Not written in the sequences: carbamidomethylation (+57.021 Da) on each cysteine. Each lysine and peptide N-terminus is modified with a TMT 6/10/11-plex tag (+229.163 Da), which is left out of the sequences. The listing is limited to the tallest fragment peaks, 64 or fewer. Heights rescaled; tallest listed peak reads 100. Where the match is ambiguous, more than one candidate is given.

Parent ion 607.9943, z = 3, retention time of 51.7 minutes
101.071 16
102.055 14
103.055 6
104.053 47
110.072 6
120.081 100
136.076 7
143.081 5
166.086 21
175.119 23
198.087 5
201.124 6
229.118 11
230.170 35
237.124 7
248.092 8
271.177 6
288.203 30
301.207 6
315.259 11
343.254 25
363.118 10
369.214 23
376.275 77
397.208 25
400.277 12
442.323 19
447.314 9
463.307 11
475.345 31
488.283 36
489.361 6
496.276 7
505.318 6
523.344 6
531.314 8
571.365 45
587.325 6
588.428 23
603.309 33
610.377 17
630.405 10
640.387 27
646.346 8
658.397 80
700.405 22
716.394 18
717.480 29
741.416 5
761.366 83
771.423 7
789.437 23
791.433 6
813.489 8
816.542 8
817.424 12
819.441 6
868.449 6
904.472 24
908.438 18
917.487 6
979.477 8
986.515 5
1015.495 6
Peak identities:
- 175.119: y1 +R
- 288.203: y2 +I
- 488.283: y4 +AE
- 603.309: y5 +D
- 716.394: y6 +L
- 904.472: y8 +ST
- 343.254: b1 +I
- 442.323: b2 +V
- 571.365: b3 +E
- 658.397: b4 +S
- 789.437: b5 +M
- 271.177: y2-NH3
- 640.387: b4-H2O
- 771.423: b5-H2O
- 986.515: b7-H2O
- 315.259: a1
- 630.405: a4
- 101.071: Imm-Q
- 102.055: Imm-E
- 104.053: Imm-M
- 230.170: intact tag
Putative IDs: {"IVESMQSTLDAEIR picked at isotope +1": "90%"}
Mods: only the fixed ones
Explained intensity: 43%
Bond coverage: 11 of 13
Measured neutral mass: 1820.961 Da (M+1 peak)
Residues whose order the peaks leave open: S7-T8, A11-E12

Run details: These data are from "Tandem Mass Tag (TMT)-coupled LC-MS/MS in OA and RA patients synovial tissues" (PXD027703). Taxonomy: Homo sapiens. Quantitative proteomics comparing synovial tissue from rheumatoid arthritis and osteoarthritis patients undergoing joint replacement. Patient samples were pooled into three groups per disease, TMT-labelled, combined into one multiplex and fractionated by high pH reversed phase; each run is one fraction of the mixed sample. The sample: run type: fraction series; material: synovial tissue; mixed groups: rheumatoid arthritis pools and osteoarthritis pools; extract: high pH reversed-phase peptide fraction. Proteins were cut into peptides with trypsin. How were the spectra acquired? On Q Exactive, using HCD.